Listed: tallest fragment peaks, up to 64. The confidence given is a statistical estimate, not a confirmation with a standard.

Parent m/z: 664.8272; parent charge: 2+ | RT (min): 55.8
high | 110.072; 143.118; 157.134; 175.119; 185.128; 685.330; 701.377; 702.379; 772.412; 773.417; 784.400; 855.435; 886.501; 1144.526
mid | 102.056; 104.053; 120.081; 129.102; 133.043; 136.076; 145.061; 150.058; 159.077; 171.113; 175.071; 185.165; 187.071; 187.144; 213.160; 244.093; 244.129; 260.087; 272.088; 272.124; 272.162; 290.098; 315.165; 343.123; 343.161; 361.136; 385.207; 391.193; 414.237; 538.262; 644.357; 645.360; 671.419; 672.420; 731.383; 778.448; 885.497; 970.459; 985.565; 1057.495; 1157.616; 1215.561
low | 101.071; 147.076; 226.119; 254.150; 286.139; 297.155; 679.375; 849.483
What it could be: {"LASSDAVFFSER": "99%"}
Molecular formula: C59H89N15O20
Precursor error: -0.7 ppm
Intensity explained: 54%
Source protein: ATPase, AAA family (MXAN_2989, Q1D825)
Protein positions: 123-134
Protein's organism: Myxococcus xanthus
Measured neutral mass: 1327.640 Da
Residues whose order the peaks leave open: S10-E11
What each peak is: 102.056 E immonium | 120.081 F immonium | 143.118 int(AV-28) | 147.076 int(SS-28) | 157.134 a2 | 159.077 int(AS) | 171.113 int(AV) | 175.071 int(SS) | 175.119 y1 | 185.128 b2 | 187.071 int(DA) | 254.150 b3-18 | 272.088 int(SSD-18) | 272.162 b3 | 286.139 int(DAV) | 290.098 int(SSD) | 361.136 int(ASSD) | 391.193 y3 | 538.262 y4 | 685.330 y5 | 784.400 y6 | 855.435 y7 | 970.459 y8 | 1057.495 y9 | 1144.526 y10 | 1215.561 y11

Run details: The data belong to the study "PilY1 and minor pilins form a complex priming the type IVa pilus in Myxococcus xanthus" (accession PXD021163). Biological source: Myxococcus xanthus DK 1622. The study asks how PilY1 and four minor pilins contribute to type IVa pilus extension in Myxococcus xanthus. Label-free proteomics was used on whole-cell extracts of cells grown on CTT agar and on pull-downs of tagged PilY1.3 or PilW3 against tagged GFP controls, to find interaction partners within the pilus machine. Conditions of this sample: strain: DK1622 derivative. Proteolysis was carried out with trypsin. Recorded on Q Exactive.